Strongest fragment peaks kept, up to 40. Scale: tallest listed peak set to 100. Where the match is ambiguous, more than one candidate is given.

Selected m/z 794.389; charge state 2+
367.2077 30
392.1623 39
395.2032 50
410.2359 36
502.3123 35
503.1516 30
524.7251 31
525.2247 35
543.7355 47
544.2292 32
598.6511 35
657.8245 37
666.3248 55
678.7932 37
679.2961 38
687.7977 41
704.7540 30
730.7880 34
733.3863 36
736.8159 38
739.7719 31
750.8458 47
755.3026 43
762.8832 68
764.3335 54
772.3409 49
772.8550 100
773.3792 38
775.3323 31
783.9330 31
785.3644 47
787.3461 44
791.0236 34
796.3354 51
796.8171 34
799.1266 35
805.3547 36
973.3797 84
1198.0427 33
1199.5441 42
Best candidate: SGLHAM(+15.99)EC(+57.02)ALLLEK (confidence 0.90)
Modified residues: oxidation on M6 and carbamidomethylation on C8
Molecular formula: C67H114N18O22S2
Theoretical neutral mass: 1586.7797 Da
Explained intensity: 15%
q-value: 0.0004
Precursor neutral mass: 1586.763 Da
Order taken from the database: S1-H4, A5-A9, L12-K14
Peak labels:
* 367.2077 = a4
* 395.2032 = b4
* 543.7355 = b10^2
* 973.3797 = b9
* 1199.5441 = b11

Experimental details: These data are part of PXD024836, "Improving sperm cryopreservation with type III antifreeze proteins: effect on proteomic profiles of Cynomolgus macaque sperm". Experimental condition: organism: Macaca fascicularis; material: sperm. Digest: trypsin. The instrument in this experiment was timsTOF Pro.